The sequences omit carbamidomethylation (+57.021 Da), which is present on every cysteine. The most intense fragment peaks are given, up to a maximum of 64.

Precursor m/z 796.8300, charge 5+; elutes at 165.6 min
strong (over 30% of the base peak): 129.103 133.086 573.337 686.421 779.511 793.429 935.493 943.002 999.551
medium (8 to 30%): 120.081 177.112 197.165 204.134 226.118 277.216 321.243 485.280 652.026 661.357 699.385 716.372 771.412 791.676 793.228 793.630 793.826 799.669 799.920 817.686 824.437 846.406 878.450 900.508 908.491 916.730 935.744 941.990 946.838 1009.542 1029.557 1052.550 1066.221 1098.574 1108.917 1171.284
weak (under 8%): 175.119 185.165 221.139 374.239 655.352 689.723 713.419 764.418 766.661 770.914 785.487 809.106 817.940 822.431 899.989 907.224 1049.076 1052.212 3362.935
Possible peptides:
  KILDSVGIEADDDRLN[Deamidated]KVISELNGKNIEDVIAQGIGK	0.60
  KILDSVGIEADDDRLNKVISELNGKNIEDVIAQGIGK at M+1	0.25
Species: Homo sapiens
Assigned peaks for the first candidate:
129.103	y1-H2O
204.134	y2
374.239	y4
485.280	y5-NH3
573.337	y6
686.421	y7
699.385	b19³⁺
713.419	b7
771.412	b21³⁺
785.487	y8
793.228	prec-H2O⁵⁺
793.429	prec-NH3⁵⁺
793.630	prec-NH3⁵⁺ iso1
793.826	prec-NH3⁵⁺ iso2
809.106	b22³⁺
878.450	b16²⁺
900.508	y9
943.002	y18²⁺
946.838	b26³⁺
999.551	y19²⁺
1009.542	b10-NH3
1029.557	y10
1049.076	y20²⁺
1052.212	y29³⁺
1052.550	y29³⁺ iso1
1108.917	y31³⁺

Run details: Species sampled: Homo sapiens. Conditions of this sample: strain: K562; material: nuclear fraction; extract: total protein; method: nanoLC-MS/MS Q Exactive Plus, data-dependent; fraction: unfractionated. Enzyme used for proteolysis: trypsin. Fragmentation was done with HCD.